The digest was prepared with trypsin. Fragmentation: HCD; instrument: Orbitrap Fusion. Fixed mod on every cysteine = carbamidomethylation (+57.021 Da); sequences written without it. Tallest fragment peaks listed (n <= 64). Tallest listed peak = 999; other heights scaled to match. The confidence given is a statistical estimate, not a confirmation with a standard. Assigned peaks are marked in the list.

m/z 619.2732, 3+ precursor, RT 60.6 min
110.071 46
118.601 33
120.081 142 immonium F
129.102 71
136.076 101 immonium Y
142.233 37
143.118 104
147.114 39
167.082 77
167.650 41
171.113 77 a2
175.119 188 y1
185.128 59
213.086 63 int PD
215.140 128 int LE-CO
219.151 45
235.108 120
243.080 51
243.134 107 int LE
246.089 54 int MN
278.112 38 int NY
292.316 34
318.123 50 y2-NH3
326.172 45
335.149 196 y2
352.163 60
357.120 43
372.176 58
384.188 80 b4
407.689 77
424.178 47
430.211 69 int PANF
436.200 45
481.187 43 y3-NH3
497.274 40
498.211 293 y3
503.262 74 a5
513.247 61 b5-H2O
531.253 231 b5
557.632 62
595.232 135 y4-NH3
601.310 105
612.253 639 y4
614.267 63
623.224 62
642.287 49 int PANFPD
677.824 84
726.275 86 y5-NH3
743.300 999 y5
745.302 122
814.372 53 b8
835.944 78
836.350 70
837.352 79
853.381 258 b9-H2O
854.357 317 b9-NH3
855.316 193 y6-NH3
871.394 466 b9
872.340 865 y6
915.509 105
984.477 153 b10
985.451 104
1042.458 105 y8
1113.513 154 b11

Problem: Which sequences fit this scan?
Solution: TPANFPDAGLEMNYCR, firm